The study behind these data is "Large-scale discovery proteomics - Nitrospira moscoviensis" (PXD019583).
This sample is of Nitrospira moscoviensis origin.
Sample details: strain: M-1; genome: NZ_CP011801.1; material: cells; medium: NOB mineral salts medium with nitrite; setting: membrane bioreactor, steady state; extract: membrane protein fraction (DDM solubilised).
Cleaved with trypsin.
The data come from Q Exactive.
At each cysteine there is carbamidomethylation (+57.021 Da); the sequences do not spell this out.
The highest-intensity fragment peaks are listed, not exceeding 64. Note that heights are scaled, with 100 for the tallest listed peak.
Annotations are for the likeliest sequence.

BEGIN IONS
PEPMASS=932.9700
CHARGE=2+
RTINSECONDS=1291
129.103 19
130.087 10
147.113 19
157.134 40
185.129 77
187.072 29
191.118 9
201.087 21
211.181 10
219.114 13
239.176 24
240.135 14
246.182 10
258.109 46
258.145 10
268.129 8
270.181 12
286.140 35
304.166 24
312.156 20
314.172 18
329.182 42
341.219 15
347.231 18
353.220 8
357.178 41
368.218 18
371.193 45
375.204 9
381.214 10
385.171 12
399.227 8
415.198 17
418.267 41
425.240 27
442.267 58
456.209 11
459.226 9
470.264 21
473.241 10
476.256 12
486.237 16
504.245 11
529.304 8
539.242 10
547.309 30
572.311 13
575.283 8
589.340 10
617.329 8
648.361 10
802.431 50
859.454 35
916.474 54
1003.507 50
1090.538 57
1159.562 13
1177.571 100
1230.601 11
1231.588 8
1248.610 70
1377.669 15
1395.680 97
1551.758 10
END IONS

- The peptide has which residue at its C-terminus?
  The residue is lysine (K).

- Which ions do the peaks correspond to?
  147.113 y1, 246.182 y2, 347.231 y3, 418.267 y4, 547.309 y5, 648.361 y6, 802.431 y8, 859.454 y9, 916.474 y10, 1003.507 y11, 1090.538 y12, 1177.571 y13, 1248.610 y14, 1395.680 y15, 1551.758 y17, 185.129 b2, 314.172 b3, 371.193 b4, 470.264 b5, 617.329 b6, 129.103 y1-H2O, 130.087 y1-NH3, 529.304 y5-H2O, 1159.562 y13-H2O, 1230.601 y14-H2O, 1231.588 y14-NH3, 1377.669 y15-H2O, 157.134 a2, 442.267 a5, 187.072 internal-EG, 191.118 internal-FA-CO, 201.087 internal-AE, 219.114 internal-FA, 258.109 internal-AEG, 268.129 internal-EGV-H2O, 286.140 internal-EGV, 304.166 internal-GVF, 357.178 internal-AEGV, 375.204 internal-GVFA, 385.171 internal-PGTE, 456.209 internal-PGTEA

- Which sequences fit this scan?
  LAEGVFASSSGGPGTEATVK, secure